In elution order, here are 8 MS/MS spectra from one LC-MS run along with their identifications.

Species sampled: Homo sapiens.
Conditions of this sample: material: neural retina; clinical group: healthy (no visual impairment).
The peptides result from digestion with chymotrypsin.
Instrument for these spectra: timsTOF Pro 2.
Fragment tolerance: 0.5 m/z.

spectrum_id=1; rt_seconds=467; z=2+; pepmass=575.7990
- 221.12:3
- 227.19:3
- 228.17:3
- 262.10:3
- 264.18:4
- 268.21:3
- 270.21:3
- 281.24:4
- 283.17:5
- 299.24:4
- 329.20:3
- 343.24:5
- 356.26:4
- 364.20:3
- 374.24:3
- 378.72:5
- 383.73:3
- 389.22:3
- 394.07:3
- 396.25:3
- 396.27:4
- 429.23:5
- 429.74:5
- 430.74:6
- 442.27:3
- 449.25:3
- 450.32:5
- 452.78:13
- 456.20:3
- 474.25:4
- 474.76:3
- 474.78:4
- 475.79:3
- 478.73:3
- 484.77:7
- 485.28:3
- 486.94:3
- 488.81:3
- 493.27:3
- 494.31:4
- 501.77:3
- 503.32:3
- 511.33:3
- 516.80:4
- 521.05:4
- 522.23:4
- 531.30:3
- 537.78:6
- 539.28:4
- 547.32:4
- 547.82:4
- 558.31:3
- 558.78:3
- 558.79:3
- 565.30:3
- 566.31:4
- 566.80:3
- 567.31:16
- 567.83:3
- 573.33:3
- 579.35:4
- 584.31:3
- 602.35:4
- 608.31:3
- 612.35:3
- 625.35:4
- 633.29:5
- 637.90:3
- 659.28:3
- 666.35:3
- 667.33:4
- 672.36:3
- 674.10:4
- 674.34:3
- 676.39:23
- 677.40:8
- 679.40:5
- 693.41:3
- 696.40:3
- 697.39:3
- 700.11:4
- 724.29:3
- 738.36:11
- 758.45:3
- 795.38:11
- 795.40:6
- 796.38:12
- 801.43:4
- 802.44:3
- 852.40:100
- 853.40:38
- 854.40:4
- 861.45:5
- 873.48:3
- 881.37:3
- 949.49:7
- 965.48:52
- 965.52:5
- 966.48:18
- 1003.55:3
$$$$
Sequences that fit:
1) GKIGGAQNRSY | almost certain, 99%
Calculated mass: 1149.5891 Da
Explained intensity: 39%
Precursor neutral mass: 1149.583 Da
Specificity: one end was not made by the enzyme
Annotation: 281.24 -> b(3)-18; 299.24 -> b(3); 356.26 -> b(4); 396.27 -> b(5)-17; 522.23 -> y(4)-17; 539.28 -> y(4); 612.35 -> b(7); 667.33 -> y(5); 738.36 -> y(6); 795.38 -> y(7); 852.40 -> y(8); 853.40 -> y(8) iso1; 965.48 -> y(9)

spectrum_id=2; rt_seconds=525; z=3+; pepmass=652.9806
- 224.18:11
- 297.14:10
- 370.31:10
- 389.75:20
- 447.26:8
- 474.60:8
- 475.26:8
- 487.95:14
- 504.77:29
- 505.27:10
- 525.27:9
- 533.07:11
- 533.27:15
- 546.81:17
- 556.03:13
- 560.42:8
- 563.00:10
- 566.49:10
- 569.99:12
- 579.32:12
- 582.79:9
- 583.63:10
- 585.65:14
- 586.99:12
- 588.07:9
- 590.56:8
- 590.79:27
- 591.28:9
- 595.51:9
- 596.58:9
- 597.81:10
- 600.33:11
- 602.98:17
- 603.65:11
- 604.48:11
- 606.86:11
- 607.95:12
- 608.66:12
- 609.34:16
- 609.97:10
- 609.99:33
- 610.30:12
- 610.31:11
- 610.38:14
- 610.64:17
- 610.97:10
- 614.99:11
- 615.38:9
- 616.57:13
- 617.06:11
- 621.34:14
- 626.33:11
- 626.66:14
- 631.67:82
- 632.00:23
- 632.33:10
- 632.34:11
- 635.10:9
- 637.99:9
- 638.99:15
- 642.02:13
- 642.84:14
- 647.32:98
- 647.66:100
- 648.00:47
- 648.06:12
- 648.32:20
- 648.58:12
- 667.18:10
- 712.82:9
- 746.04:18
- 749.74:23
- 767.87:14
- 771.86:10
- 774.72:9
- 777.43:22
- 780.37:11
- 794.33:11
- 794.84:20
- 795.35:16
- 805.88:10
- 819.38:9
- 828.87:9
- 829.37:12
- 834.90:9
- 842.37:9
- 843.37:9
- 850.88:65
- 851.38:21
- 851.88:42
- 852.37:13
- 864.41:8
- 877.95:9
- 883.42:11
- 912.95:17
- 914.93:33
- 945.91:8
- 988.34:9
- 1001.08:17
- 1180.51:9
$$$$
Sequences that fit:
1) KKIYEDGDDDM[Oxidation]KRTIN | almost certain, 99%
Calculated mass: 1955.9259 Da
Explained intensity: 27%
Precursor neutral mass: 1955.920 Da
Specificity: one end was not made by the enzyme
Annotation: 370.31 -> b(3); 475.26 -> b(8)^2; 504.77 -> y(8)^2; 631.67 -> y(5); 647.32 -> precursor-18^3; 648.00 -> y(11)^2; 712.82 -> y(12)^2; 777.43 -> b(6); 794.33 -> y(13)^2; 805.88 -> b(13)^2; 850.88 -> y(14)^2; 912.95 -> b(15)^2; 914.93 -> y(15)^2; 1180.51 -> y(10)

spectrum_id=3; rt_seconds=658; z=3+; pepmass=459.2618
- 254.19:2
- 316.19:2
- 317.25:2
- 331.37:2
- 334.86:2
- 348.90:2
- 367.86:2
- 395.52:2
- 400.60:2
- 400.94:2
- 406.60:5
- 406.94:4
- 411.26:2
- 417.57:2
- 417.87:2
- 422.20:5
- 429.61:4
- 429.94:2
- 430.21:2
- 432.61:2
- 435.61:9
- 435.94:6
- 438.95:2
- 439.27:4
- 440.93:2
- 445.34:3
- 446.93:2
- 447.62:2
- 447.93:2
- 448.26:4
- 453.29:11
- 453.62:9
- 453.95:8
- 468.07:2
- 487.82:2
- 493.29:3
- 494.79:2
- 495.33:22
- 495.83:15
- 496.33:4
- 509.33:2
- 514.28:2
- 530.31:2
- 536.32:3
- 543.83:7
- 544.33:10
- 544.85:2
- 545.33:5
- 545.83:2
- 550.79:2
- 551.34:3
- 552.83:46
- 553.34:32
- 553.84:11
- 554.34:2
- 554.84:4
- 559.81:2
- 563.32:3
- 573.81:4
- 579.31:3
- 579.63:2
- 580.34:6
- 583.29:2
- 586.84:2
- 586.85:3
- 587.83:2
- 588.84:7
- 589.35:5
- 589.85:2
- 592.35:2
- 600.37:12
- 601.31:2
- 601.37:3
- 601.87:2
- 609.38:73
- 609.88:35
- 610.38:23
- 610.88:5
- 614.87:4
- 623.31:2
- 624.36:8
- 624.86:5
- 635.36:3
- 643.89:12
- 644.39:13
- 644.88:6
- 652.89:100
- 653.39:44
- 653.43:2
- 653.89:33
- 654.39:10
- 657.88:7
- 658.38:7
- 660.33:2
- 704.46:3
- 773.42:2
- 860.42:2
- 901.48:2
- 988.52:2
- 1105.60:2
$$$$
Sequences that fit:
1) ASIDERMKKLGK | almost certain, 99%
Calculated mass: 1374.7653 Da
Explained intensity: 38%
Precursor neutral mass: 1374.764 Da
Annotation: 317.25 -> y(3); 435.61 -> y(11)^3; 445.34 -> y(4); 453.29 -> precursor-18^3; 495.33 -> y(8)^2; 552.83 -> y(9)^2; 600.37 -> y(10)-18^2; 609.38 -> y(10)^2; 643.89 -> y(11)-18^2; 652.89 -> y(11)^2; 704.46 -> y(6)

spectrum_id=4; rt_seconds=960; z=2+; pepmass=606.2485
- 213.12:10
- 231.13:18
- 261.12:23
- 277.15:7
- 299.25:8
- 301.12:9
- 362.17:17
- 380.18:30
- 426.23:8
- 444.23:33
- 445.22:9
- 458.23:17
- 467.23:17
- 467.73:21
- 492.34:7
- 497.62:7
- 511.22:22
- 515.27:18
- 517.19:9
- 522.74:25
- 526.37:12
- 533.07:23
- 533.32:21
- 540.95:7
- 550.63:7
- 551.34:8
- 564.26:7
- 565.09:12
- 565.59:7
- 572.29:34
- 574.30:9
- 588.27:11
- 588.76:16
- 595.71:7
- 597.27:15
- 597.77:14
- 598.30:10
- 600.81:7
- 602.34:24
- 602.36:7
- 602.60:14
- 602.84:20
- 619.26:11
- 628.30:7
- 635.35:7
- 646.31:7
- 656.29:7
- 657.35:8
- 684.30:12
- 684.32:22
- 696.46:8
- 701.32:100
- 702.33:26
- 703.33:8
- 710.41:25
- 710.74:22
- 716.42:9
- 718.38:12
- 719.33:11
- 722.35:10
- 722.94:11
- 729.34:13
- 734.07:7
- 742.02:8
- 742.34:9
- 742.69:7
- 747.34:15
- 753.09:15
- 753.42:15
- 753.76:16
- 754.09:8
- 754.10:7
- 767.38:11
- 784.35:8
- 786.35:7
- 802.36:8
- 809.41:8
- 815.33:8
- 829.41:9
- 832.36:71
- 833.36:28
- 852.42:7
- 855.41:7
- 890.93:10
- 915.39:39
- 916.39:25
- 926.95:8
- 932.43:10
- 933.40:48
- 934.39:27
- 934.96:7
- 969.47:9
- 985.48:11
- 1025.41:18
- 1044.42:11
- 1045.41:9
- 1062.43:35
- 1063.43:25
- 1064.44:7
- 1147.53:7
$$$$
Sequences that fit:
1) DAKEQEMTEM | almost certain, 99%
Calculated mass: 1210.4846 Da
Explained intensity: 43%
Precursor neutral mass: 1210.482 Da
Specificity: one end was not made by the enzyme
Annotation: 261.12 -> y(2)-18; 362.17 -> y(3)-18; 380.18 -> y(3); 426.23 -> b(4)-18; 444.23 -> b(4); 445.22 -> b(4) iso1; 511.22 -> y(4); 572.29 -> b(5); 597.27 -> precursor-18^2; 684.32 -> b(6)-17; 701.32 -> b(6); 702.33 -> b(6) iso1; 815.33 -> b(7)-17; 832.36 -> b(7); 833.36 -> b(7) iso1; 915.39 -> b(8)-18; 933.40 -> b(8); 934.39 -> b(8) iso1; 1025.41 -> y(8); 1044.42 -> b(9)-18; 1062.43 -> b(9); 1063.43 -> b(9) iso1

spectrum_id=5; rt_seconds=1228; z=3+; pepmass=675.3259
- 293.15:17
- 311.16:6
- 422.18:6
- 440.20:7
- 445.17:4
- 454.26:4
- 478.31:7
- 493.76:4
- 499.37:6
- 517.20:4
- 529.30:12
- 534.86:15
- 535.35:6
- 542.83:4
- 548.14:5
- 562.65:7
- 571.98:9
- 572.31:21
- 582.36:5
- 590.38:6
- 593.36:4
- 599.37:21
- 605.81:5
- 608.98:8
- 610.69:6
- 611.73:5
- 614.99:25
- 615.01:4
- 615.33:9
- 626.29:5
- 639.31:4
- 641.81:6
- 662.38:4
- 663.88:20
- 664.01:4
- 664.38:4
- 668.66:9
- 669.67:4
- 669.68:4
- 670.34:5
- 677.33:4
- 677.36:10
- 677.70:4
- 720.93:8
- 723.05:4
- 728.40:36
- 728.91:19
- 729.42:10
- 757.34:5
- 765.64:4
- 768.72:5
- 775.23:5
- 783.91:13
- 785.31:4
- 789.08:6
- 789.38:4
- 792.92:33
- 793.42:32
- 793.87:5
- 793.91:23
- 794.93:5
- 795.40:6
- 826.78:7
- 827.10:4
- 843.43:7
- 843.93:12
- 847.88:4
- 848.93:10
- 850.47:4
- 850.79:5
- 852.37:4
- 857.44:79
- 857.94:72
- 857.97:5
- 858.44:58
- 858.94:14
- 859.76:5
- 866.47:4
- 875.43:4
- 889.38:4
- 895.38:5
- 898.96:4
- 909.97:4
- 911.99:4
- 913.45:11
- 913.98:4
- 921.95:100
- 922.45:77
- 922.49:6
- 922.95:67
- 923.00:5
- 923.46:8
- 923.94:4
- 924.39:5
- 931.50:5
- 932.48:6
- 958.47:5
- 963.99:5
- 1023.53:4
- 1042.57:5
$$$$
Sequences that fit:
1) NKKKVEEVLEEEEEEY | almost certain, 99%
Calculated mass: 2022.9633 Da
Explained intensity: 35%
Precursor neutral mass: 2022.956 Da
Specificity: one end was not made by the enzyme
Annotation: 293.15 -> y(2)-18; 311.16 -> y(2); 440.20 -> y(3); 499.37 -> b(4); 529.30 -> b(13)^3; 534.86 -> b(9)^2; 572.31 -> b(14)^3; 599.37 -> b(10)^2; 614.99 -> b(15)^3; 663.88 -> b(11)^2; 728.40 -> b(12)^2; 783.91 -> b(13)-18^2; 792.92 -> b(13)^2; 857.44 -> b(14)^2; 921.95 -> b(15)^2

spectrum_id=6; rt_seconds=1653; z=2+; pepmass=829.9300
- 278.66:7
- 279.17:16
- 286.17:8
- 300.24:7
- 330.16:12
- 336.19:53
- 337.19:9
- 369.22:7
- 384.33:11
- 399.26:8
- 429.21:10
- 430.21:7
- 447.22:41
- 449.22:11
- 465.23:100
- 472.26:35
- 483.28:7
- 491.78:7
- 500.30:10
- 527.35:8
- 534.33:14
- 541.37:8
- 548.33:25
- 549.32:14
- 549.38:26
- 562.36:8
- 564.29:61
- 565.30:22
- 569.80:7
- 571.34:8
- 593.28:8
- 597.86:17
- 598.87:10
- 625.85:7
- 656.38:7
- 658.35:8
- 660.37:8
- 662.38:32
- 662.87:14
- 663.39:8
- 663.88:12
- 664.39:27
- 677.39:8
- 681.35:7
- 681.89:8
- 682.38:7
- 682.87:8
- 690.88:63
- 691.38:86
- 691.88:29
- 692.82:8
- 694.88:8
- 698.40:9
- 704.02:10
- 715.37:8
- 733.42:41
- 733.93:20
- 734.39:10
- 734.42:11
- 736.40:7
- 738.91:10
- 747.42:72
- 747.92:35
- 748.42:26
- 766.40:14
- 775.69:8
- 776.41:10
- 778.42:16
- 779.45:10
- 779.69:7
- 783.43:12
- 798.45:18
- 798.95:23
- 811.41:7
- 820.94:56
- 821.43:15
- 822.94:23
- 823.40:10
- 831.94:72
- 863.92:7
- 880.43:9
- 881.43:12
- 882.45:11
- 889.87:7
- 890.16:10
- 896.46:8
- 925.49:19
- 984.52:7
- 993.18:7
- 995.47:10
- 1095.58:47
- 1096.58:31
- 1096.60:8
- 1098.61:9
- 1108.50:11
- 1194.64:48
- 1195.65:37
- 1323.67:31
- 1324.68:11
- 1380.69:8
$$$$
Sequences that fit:
1) AKVIHDNFGIVEGLM[Oxidation] | almost certain, 99%
Calculated mass: 1657.8498 Da
Explained intensity: 48%
Precursor neutral mass: 1657.845 Da
Specificity: one end was not made by the enzyme
Annotation: 279.17 -> y(2); 336.19 -> y(3); 384.33 -> a(4); 447.22 -> y(4)-18; 465.23 -> y(4); 491.78 -> b(9)^2; 549.38 -> b(5); 564.29 -> y(5); 565.30 -> y(5) iso1; 660.37 -> y(6)-17; 662.38 -> b(12)^2; 664.39 -> b(6); 677.39 -> y(6); 690.88 -> b(13)^2; 734.42 -> y(7); 747.42 -> b(14)^2; 778.42 -> b(7); 779.45 -> b(7) iso1; 820.94 -> precursor-18^2; 881.43 -> y(8); 925.49 -> b(8); 995.47 -> y(9); 1095.58 -> b(10); 1096.58 -> b(10) iso1; 1194.64 -> b(11); 1195.65 -> b(11) iso1; 1323.67 -> b(12); 1324.68 -> b(12) iso1; 1380.69 -> b(13)

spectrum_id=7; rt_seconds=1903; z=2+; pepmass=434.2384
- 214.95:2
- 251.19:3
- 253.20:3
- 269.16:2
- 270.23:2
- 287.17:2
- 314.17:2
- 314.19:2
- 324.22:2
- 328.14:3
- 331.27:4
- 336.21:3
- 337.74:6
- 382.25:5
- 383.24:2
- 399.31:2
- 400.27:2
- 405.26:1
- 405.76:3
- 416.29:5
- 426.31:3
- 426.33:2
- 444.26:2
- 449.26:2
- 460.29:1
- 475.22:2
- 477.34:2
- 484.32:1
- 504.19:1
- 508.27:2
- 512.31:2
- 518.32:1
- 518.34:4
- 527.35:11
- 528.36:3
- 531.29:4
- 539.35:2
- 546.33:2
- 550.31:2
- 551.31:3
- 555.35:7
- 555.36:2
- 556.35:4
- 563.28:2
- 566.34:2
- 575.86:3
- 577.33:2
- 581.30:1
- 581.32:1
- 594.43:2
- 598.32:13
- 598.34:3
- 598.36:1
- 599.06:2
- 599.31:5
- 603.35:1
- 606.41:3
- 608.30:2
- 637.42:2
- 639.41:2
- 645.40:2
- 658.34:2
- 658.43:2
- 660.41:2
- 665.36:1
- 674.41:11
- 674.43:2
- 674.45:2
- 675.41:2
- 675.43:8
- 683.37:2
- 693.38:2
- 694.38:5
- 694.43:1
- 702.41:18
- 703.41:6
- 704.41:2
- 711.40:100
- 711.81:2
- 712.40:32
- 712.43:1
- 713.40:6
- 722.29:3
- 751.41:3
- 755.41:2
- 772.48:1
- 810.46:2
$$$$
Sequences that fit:
1) GVLREFF | almost certain, 98%
Calculated mass: 866.4650 Da
Explained intensity: 45%
Precursor neutral mass: 866.462 Da
Specificity: one end was not made by the enzyme
Annotation: 426.31 -> b(4); 527.35 -> a(5); 555.35 -> b(5); 598.32 -> y(4); 674.41 -> a(6); 694.38 -> y(5)-17; 702.41 -> b(6); 703.41 -> b(6) iso1; 711.40 -> y(5); 810.46 -> y(6)

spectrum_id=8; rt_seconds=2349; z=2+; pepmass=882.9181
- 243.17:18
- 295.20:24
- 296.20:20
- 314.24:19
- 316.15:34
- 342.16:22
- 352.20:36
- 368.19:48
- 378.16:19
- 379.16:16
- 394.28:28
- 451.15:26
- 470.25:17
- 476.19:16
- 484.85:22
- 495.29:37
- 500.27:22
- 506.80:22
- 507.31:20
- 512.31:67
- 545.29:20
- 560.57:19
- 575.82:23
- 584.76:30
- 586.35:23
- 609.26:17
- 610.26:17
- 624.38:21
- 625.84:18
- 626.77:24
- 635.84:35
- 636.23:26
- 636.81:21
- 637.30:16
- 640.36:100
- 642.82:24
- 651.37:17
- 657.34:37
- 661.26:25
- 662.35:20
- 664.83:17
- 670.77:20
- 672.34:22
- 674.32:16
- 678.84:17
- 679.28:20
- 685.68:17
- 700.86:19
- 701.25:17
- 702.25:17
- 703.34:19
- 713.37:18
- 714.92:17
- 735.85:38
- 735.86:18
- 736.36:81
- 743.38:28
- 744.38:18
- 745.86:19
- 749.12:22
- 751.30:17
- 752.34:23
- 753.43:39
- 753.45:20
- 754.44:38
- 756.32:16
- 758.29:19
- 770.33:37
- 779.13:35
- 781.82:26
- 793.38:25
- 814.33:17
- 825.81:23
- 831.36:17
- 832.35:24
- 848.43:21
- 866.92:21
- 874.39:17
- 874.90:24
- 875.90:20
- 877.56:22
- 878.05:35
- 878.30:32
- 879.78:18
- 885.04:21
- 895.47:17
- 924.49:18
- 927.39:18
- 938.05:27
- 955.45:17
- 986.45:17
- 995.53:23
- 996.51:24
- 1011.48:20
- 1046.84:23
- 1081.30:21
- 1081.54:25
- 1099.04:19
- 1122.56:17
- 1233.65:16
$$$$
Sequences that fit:
1) VGQAGVQIGNAC[Carbamidomethyl]WELY | almost certain, 99%
Calculated mass: 1763.8301 Da
Explained intensity: 18%
Precursor neutral mass: 1763.822 Da
Specificity: one end was not made by the enzyme
Annotation: 295.20 -> y(2); 495.29 -> b(6)-17; 512.31 -> b(6); 610.26 -> y(4); 640.36 -> b(7); 752.34 -> y(5)-18; 753.43 -> b(8); 770.33 -> y(5); 793.38 -> b(9)-17; 924.49 -> b(10); 955.45 -> y(7); 995.53 -> b(11)